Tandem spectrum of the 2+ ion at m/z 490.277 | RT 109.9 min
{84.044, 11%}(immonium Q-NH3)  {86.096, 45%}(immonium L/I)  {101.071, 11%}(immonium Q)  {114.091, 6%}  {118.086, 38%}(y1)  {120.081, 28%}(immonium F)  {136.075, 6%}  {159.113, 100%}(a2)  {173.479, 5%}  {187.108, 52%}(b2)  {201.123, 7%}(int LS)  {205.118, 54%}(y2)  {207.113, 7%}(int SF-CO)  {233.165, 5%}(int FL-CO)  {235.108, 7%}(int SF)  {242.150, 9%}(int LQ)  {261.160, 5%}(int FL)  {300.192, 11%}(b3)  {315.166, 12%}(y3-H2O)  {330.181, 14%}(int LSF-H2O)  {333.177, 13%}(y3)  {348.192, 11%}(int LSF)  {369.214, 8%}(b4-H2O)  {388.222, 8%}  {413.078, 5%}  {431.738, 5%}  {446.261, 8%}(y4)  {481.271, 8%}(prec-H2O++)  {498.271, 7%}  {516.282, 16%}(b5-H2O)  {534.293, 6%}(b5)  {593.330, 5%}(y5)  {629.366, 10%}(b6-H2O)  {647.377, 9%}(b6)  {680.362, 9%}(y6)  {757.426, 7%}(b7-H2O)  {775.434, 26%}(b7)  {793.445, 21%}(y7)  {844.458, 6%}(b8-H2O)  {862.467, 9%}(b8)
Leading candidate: SVLSFLQSV (very strong)
Calculated mass: 978.5386 Da
Intensity explained: 93%
Protein's organism: Homo sapiens
Measured neutral mass: 978.539 Da
Residues whose order the peaks leave open: S1-V2

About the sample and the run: Origin (species): Homo sapiens. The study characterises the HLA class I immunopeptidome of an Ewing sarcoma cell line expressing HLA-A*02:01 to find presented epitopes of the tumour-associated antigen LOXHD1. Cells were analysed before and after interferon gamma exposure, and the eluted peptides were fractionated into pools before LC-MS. Sample details: run type: fraction series; strain: SK-N-MC expressing HLA-A*02:01; material: cells; health: Ewing sarcoma; treatment: interferon gamma; dose: 100 IU/mL; time: 24 h; extract: HLA class I peptides (bb7.2 immunoprecipitation); fraction: 6. No protease was used to prepare these peptides. Instrument and fragmentation method: Orbitrap Fusion, HCD.